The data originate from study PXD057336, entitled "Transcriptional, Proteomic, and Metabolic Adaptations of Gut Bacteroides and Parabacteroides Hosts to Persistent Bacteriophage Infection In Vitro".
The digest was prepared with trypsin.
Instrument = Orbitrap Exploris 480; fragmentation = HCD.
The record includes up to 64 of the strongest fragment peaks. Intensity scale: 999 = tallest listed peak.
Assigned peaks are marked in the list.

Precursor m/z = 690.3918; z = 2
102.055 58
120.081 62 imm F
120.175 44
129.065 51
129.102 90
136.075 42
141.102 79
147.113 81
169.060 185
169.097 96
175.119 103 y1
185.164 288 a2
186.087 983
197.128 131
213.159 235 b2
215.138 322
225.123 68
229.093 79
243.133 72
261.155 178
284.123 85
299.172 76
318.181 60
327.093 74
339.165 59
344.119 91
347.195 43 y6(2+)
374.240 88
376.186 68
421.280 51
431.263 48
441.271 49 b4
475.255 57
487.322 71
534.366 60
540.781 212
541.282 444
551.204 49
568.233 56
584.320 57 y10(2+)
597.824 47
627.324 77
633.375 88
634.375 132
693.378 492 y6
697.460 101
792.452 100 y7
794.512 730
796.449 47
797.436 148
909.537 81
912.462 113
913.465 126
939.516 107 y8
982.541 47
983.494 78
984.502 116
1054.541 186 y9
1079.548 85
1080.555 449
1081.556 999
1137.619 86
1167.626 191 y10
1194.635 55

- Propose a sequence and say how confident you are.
  - VIIDFVPNHVAR - 99%

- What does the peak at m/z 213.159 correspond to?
  m/z 213.159 corresponds to b2, i.e. the first 2 residues (VI), charge 1+.

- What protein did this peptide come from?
  Alpha-amylase 3 (BT_0773, Q8A9P2, Bacteroides thetaiotaomicron), residues 129 to 140; number of other genes with the same peptide: 25.

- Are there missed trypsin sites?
  Zero missed sites.

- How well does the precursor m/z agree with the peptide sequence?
  m/z (calc) = 690.3933; error = -2.2 ppm.